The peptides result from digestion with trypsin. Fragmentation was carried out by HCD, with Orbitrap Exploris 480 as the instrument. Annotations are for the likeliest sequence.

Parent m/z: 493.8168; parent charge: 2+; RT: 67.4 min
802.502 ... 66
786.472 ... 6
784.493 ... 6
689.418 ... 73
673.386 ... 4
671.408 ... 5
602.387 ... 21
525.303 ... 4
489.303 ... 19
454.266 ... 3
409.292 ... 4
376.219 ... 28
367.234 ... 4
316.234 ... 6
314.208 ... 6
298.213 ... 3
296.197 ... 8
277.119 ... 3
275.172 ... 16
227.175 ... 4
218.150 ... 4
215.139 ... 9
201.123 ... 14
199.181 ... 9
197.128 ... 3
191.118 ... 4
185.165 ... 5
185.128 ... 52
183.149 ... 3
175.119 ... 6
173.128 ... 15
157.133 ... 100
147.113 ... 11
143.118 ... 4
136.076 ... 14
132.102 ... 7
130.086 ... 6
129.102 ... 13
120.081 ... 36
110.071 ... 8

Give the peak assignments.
[(129.102, "y1-18"), (130.086, "y1-17"), (147.113, "y1"), (157.133, "a2"), (185.128, "b2"), (197.128, "internal LT-18"), (199.181, "internal LL-28"), (201.123, "y2-17"), (215.139, "internal LT"), (218.150, "y2"), (227.175, "internal LL"), (275.172, "y3"), (296.197, "internal LLS-18"), (298.213, "b3"), (314.208, "internal LLS"), (367.234, "b4-18"), (376.219, "y4"), (489.303, "y5"), (602.387, "y6"), (671.408, "y7-18"), (689.418, "y7"), (784.493, "y8-18"), (802.502, "y8")]

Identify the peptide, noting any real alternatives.
ALLSLLTGAK (confident)

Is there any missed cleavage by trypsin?
Missed cleavages: none.

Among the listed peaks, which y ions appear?
y1, y2, y3, y4, y5, y6, y7 and y8.

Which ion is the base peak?
m/z 157.133, ion a2, the first 2 residues (AL), charge 1+, minus CO.

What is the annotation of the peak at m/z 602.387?
m/z: 602.387 | Ion: y6 | Description: the last 6 residues (LLTGAK), charge 1+